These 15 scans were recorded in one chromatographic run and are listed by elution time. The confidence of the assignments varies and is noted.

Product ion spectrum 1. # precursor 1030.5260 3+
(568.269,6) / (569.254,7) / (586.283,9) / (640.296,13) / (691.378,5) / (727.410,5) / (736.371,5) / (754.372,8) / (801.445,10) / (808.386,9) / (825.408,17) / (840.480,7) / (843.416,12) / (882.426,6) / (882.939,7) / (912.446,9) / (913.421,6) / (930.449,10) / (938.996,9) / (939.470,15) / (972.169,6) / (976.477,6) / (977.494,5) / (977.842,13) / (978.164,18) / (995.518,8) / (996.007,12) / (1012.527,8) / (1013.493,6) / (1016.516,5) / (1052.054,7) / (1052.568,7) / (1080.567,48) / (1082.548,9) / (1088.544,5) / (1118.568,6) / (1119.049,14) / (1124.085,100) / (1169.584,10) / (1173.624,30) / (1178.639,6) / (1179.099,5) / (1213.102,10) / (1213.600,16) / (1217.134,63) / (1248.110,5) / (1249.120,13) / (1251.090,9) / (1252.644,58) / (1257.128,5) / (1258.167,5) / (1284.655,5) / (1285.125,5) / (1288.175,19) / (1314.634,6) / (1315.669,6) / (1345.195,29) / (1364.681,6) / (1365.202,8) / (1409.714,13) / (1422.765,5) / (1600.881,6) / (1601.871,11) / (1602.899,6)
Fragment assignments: none
Best match: not identified
Measured neutral mass: 3088.556 Da

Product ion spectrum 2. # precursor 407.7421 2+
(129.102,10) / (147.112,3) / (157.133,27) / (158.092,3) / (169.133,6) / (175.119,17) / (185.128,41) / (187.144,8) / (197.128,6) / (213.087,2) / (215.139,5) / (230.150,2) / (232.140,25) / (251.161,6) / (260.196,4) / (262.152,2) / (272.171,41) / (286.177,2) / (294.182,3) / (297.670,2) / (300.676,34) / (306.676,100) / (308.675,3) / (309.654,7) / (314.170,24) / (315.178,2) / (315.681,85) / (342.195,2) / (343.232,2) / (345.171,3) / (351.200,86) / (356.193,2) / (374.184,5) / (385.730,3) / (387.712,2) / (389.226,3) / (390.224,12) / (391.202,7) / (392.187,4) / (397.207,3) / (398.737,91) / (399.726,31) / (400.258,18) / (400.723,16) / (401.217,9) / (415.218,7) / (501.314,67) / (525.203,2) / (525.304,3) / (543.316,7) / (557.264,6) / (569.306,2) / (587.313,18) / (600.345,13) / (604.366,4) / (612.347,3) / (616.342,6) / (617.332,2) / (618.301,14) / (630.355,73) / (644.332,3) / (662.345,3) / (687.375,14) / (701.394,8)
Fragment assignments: 175.119 -> y(1) +R, 272.171 -> y(2) +P, 501.314 -> y(4) +TK, 251.161 -> y(4)^2+, 630.355 -> y(5) +E, 315.681 -> y(5)^2+, 701.394 -> y(6) +A, 351.200 -> y(6)^2+, 185.128 -> b(2) +LA, 314.170 -> b(3) +E, 415.218 -> b(4) +T, 543.316 -> b(5) +K, 158.092 -> y(1)-NH3, 612.347 -> y(5)-H2O, 306.676 -> y(5)-H2O^2+, 342.195 -> y(6)-H2O^2+, 397.207 -> b(4)-H2O, 525.304 -> b(5)-H2O, 157.133 -> a(2), 286.177 -> a(3), 398.737 -> parent-H2O^2+, 230.150 -> TK internal
Best match: LAETKPR
Estimated confidence: 0.80
Alternative assignments: none close
Measured neutral mass: 813.470 Da

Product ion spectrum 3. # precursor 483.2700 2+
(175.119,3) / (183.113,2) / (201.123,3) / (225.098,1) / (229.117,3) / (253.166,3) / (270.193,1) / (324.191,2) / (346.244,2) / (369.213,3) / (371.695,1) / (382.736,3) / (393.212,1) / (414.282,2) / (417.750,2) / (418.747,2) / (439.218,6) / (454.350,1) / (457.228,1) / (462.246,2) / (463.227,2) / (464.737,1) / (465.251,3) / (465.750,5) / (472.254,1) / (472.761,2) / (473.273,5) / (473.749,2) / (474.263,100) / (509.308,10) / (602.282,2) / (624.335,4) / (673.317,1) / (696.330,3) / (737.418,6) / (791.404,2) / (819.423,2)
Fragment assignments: 346.244 -> y(3) +AKK, 509.308 -> y(4) +Y, 624.335 -> y(5) +D, 737.418 -> y(6) +L, 369.213 -> y(6)^2+, 418.747 -> y(7)^2+ +V, 229.117 -> b(2) +EV, 457.228 -> b(4) +LD, 819.423 -> b(7) +YAK, 324.191 -> b(3)-H2O, 439.218 -> b(4)-H2O, 602.282 -> b(5)-H2O, 673.317 -> b(6)-H2O, 201.123 -> a(2), 474.263 -> parent-H2O^2+
Best match: EVLDYAKK
Estimated confidence: 0.95
Alternative assignments: none close
PTMs: none | Monoisotopic mass: 964.5229 Da | Precursor error: +2.6 ppm | Share of listed intensity explained: 75% | Measured neutral mass: 964.525 Da

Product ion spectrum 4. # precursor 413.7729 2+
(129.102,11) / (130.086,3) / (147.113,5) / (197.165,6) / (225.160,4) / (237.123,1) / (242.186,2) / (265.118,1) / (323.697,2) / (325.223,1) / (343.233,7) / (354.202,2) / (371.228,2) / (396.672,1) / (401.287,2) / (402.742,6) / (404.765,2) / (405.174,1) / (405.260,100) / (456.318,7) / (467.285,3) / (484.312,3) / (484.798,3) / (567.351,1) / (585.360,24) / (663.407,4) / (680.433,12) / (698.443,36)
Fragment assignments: 147.113 -> y(1) +K, 343.233 -> y(3) +PV, 456.318 -> y(4) +I, 585.360 -> y(5) +E, 698.443 -> y(6) +I, 242.186 -> b(2) +KI, 371.228 -> b(3) +E, 484.312 -> b(4) +I, 680.433 -> b(6) +PV, 129.102 -> y(1)-H2O, 130.086 -> y(1)-NH3, 325.223 -> y(3)-H2O, 567.351 -> y(5)-H2O, 225.160 -> b(2)-NH3, 354.202 -> b(3)-NH3, 467.285 -> b(4)-NH3, 663.407 -> b(6)-NH3, 404.765 -> parent-H2O^2+, 405.260 -> parent-NH3^2+
Best match: KIEIPVK
Estimated confidence: 0.90
Alternative assignments: none close
PTMs: none | Monoisotopic mass: 825.5324 Da | Precursor error: -1.4 ppm | Share of listed intensity explained: 91% | Measured neutral mass: 825.531 Da

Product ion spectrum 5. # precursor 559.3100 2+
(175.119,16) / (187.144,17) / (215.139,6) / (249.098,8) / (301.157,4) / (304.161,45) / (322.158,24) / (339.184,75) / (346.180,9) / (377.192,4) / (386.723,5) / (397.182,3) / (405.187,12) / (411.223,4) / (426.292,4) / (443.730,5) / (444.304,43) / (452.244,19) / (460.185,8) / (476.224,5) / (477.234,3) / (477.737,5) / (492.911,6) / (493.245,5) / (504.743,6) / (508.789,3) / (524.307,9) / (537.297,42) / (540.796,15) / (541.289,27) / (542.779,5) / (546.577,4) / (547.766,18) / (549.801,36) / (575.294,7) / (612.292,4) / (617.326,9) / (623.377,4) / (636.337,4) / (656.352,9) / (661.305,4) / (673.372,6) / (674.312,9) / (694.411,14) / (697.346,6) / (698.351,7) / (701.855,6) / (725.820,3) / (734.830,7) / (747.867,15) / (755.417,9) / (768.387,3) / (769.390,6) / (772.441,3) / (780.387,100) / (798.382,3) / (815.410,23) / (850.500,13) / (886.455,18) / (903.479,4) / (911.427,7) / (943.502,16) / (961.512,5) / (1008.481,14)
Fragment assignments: 175.119 -> y(1) +R, 444.304 -> y(3) +IR, 673.372 -> y(5) +ND, 772.441 -> y(6) +V, 386.723 -> y(6)^2+, 903.479 -> y(7) +M, 452.244 -> y(7)^2+, 508.789 -> y(8)^2+ +I, 215.139 -> b(2) +TI, 346.180 -> b(3) +M, 674.312 -> b(6) +VND, 943.502 -> b(8) +IR, 426.292 -> y(3)-H2O, 656.352 -> y(5)-NH3, 755.417 -> y(6)-NH3, 886.455 -> y(7)-NH3, 443.730 -> y(7)-NH3^2+, 769.390 -> b(7)-H2O, 187.144 -> a(2), 460.185 -> MVND internal
Best match: TIMVNDIRR
Estimated confidence: 0.90
Alternative assignments: none close
PTMs: none | Monoisotopic mass: 1116.6074 Da | Precursor error: -1.7 ppm | Share of listed intensity explained: 26% | Measured neutral mass: 1116.605 Da

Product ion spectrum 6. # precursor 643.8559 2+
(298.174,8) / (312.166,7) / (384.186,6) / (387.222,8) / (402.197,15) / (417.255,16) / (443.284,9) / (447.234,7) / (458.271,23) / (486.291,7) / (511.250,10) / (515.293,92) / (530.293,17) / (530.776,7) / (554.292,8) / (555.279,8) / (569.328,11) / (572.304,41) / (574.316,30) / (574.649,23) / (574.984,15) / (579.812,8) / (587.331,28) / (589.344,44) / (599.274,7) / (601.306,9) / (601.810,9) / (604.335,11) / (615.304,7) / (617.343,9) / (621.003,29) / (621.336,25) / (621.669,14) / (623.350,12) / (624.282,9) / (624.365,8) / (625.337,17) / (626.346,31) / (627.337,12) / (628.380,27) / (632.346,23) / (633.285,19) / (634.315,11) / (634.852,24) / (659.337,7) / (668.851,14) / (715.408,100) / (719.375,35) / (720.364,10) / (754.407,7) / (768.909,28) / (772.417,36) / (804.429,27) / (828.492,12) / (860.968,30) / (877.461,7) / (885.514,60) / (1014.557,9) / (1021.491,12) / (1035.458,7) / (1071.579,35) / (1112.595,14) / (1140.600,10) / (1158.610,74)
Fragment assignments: none
Best match: not identified
Measured neutral mass: 1285.697 Da

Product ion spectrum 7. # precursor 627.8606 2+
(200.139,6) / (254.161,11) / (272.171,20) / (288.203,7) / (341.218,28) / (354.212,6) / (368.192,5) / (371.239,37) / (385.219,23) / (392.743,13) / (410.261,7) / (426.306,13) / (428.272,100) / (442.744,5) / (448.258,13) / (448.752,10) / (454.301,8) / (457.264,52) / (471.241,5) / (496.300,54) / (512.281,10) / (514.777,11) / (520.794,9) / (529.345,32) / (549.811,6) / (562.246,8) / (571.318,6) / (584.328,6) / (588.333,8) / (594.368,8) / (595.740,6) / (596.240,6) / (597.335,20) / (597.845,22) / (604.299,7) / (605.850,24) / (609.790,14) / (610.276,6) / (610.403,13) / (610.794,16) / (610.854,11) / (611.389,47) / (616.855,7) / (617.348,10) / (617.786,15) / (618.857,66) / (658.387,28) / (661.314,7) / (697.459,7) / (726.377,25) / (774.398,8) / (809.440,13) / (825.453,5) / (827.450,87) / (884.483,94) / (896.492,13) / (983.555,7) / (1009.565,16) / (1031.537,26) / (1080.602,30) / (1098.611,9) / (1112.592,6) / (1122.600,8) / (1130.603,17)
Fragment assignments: 529.345 -> y(5), 658.387 -> y(6) +E, 884.483 -> y(8) +PE, 442.744 -> y(8)^2+, 520.794 -> y(9)^2+ +R, 571.318 -> y(10)^2+ +T, 371.239 -> b(3) +LTR, 597.335 -> b(5) +PE, 726.377 -> b(6) +E, 1009.565 -> b(9) +VAL, 1080.602 -> b(10) +A, 512.281 -> y(9)-NH3^2+, 354.212 -> b(3)-NH3, 618.857 -> parent-H2O^2+
Best match: LTRPEEVALAR
Estimated confidence: 0.99
Alternative assignments: none close
PTMs: none | Monoisotopic mass: 1253.7092 Da | Precursor error: -2.0 ppm | Share of listed intensity explained: 31% | Measured neutral mass: 1253.707 Da

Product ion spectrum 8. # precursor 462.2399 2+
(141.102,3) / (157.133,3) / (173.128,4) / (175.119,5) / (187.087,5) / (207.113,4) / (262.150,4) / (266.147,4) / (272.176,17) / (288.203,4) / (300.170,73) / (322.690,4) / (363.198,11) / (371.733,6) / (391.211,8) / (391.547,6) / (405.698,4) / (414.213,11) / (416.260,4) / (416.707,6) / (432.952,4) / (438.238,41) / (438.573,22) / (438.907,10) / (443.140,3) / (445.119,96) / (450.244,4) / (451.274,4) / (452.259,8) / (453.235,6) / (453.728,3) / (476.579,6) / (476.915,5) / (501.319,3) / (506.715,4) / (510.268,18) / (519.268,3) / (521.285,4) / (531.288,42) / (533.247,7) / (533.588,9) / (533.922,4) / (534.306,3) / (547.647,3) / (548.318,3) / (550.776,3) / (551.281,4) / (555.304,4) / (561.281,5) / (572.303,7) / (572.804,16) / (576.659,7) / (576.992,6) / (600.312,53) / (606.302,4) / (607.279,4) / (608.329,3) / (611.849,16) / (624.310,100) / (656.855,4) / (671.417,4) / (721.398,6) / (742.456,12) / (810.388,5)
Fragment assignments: 175.119 -> y(1) +R, 262.150 -> y(2) +S, 363.198 -> y(3) +T, 510.268 -> y(4) +F, 624.310 -> y(5) +N, 810.388 -> y(6) +W, 405.698 -> y(6)^2+, 300.170 -> b(2) +LW, 414.213 -> b(3) +N, 561.281 -> b(4) +F, 606.302 -> y(5)-H2O, 607.279 -> y(5)-NH3, 272.176 -> a(2), 453.235 -> parent-H2O^2+, 453.728 -> parent-NH3^2+
Best match: LWNFTSR
Estimated confidence: 0.95
Alternative assignments: none close
PTMs: none | Monoisotopic mass: 922.4661 Da | Precursor error: -0.9 ppm | Share of listed intensity explained: 35% | Measured neutral mass: 922.465 Da

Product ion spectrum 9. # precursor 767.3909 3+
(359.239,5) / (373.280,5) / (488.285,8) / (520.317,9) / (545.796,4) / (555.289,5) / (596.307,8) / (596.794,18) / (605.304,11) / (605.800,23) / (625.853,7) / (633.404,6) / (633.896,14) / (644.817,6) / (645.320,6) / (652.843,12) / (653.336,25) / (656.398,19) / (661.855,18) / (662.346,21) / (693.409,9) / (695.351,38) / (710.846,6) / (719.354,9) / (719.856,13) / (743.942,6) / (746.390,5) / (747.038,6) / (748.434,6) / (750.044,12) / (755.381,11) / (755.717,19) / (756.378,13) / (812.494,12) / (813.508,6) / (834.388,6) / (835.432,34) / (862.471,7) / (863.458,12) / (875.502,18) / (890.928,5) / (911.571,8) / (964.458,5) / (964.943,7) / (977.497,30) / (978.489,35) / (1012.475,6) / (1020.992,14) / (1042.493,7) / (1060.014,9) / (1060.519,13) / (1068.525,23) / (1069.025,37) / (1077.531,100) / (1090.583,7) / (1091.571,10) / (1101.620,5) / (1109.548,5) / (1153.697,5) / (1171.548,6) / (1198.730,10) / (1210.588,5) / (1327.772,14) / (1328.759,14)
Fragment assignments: none
Best match: none found
Measured neutral mass: 2299.151 Da

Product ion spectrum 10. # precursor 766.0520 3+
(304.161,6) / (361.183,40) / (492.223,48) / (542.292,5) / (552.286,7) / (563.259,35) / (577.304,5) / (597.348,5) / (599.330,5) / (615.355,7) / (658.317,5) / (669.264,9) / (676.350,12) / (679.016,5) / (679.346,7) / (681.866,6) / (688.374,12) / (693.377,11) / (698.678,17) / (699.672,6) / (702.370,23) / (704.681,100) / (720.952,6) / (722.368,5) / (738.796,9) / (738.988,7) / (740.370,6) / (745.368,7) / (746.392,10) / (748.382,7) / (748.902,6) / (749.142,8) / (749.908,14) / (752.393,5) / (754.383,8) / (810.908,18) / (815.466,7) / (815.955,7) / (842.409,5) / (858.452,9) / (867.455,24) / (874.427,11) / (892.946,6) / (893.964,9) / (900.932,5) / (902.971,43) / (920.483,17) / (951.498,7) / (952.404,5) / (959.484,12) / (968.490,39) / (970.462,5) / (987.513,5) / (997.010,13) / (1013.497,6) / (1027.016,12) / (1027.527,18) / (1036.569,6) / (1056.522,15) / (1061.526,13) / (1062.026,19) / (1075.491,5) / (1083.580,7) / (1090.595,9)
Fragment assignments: 304.161 -> y(2) +ER, 361.183 -> y(3) +G, 492.223 -> y(4) +M, 563.259 -> y(5) +A, 676.350 -> y(6) +I, 1056.522 -> y(18)^2+, 704.681 -> y(18)^3+, 681.866 -> b(12)^2+, 746.392 -> b(13)^2+ +E, 810.908 -> b(14)^2+ +E, 867.455 -> b(15)^2+ +I, 902.971 -> b(16)^2+ +A, 968.490 -> b(17)^2+ +M, 997.010 -> b(18)^2+ +G, 1061.526 -> b(19)^2+ +E, 858.452 -> b(15)-H2O^2+, 893.964 -> b(16)-H2O^2+, 959.484 -> b(17)-H2O^2+, 1062.026 -> b(19)^2+ isotope
Best match: ALPFTKPLTYTEEEIAMGER
Estimated confidence: 0.85
Alternative assignments: none close
PTMs: none | Monoisotopic mass: 2295.1457 Da | Precursor error: -5.0 ppm | Share of listed intensity explained: 57% | Measured neutral mass: 2295.134 Da

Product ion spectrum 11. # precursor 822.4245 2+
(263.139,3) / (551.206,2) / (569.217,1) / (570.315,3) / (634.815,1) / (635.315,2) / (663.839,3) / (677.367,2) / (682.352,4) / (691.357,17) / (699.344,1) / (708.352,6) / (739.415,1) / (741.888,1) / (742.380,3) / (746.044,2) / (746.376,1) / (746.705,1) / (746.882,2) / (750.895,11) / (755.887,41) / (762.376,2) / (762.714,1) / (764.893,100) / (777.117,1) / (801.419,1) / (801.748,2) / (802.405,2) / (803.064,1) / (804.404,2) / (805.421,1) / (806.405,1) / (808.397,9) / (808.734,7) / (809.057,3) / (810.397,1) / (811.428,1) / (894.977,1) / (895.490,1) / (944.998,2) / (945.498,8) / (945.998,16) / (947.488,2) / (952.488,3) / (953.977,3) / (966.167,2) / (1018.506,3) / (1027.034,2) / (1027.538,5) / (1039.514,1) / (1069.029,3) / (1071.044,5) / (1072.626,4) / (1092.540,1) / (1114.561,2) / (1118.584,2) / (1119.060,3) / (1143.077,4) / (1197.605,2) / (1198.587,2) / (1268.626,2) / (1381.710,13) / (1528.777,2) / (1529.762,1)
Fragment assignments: 263.139 -> y(2) +FP, 663.839 -> y(13)^2+, 952.488 -> b(9), 1039.514 -> b(10) +S, 1268.626 -> b(13) +GTA, 634.815 -> b(13)^2+, 1381.710 -> b(14) +L, 691.357 -> b(14)^2+, 1528.777 -> b(15) +F, 764.893 -> b(15)^2+, 682.352 -> b(14)-H2O^2+, 755.887 -> b(15)-H2O^2+, 635.315 -> PETHGL internal
Best match: FGLPETHGLSGTALFP
Estimated confidence: 0.85
Alternative assignments: none close
PTMs: none | Monoisotopic mass: 1642.8355 Da | Precursor error: -0.6 ppm | Share of listed intensity explained: 57% | Measured neutral mass: 1642.834 Da

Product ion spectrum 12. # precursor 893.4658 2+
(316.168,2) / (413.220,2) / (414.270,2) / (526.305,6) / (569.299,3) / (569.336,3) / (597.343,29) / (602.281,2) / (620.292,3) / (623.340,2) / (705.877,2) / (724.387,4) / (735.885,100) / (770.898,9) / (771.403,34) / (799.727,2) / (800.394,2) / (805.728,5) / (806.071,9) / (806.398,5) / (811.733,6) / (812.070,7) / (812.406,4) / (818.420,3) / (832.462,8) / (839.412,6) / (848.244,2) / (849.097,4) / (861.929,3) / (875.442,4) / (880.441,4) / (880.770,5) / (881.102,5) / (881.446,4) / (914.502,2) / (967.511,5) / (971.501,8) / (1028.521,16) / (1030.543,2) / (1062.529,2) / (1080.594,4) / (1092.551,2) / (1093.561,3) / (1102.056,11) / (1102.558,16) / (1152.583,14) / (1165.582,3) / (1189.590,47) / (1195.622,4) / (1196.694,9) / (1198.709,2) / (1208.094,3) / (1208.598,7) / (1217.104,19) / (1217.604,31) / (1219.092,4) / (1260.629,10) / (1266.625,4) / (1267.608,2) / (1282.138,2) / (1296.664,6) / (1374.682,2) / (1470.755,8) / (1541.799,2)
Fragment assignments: 1189.590 -> y(9), 1260.629 -> y(10) +A, 1470.755 -> y(12) +PI, 735.885 -> y(12)^2+, 1541.799 -> y(13) +A, 771.403 -> y(13)^2+, 316.168 -> b(3) +MLA, 413.220 -> b(4) +P, 526.305 -> b(5) +I, 597.343 -> b(6) +A
Best match: MLAPIAPFTTEYIYR
Estimated confidence: 0.90
Alternative assignments: none close
PTMs: none | Monoisotopic mass: 1784.9171 Da | Precursor error: -0.0 ppm | Share of listed intensity explained: 44% | Measured neutral mass: 1784.917 Da

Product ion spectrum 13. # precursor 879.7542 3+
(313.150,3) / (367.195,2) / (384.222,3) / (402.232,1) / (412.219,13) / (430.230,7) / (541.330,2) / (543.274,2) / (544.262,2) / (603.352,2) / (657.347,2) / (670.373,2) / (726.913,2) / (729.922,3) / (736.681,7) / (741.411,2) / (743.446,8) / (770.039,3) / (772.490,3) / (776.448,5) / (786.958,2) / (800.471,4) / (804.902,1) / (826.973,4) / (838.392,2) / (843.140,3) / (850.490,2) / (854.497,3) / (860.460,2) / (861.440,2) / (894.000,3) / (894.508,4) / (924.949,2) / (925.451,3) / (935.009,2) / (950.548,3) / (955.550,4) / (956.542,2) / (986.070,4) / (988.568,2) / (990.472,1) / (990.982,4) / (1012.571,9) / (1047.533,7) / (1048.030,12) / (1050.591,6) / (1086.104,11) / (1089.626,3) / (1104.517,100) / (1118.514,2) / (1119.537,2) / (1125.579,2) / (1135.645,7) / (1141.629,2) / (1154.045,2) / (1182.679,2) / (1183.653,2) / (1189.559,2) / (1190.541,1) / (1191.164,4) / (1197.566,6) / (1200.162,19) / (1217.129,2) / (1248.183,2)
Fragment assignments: none
Best match: no confident match
Measured neutral mass: 2636.241 Da

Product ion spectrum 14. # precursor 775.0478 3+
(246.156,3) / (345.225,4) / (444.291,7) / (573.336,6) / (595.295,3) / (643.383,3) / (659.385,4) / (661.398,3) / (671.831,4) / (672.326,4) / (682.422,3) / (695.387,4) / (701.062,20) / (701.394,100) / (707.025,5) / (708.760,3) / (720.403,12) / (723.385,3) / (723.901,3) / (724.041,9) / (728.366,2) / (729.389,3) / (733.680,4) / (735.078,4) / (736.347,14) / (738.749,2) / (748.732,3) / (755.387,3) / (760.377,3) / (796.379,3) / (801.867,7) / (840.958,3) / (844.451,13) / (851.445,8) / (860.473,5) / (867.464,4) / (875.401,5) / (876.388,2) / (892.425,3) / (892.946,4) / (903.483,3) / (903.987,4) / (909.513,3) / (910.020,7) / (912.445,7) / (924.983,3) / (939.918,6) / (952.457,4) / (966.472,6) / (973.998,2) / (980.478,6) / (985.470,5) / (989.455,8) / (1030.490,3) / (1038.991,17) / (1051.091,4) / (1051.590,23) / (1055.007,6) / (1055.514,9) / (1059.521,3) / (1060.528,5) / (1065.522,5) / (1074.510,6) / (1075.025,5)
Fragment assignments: none
Best match: not identified
Measured neutral mass: 2322.122 Da

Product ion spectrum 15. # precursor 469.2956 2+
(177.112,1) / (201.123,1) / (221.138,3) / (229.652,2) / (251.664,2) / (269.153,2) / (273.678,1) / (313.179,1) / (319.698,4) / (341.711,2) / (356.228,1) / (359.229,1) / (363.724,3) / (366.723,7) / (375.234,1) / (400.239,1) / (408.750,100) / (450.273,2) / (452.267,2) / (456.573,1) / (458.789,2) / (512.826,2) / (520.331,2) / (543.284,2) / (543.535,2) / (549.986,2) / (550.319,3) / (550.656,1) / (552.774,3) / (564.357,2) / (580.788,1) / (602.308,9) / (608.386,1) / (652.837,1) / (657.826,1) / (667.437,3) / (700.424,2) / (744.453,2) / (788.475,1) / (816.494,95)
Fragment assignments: none
Best match: no confident match
Measured neutral mass: 936.577 Da

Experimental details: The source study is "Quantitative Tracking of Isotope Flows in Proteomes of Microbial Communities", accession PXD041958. Recorded for this sample: organism: acid mine drainage microbial community; material: biofilm; time: time point 0; setting: laboratory bioreactor, 40 °C, aerobic. The proteins underwent trypsin digestion. Acquisition details: instrument LTQ Orbitrap Velos, fragmentation CID.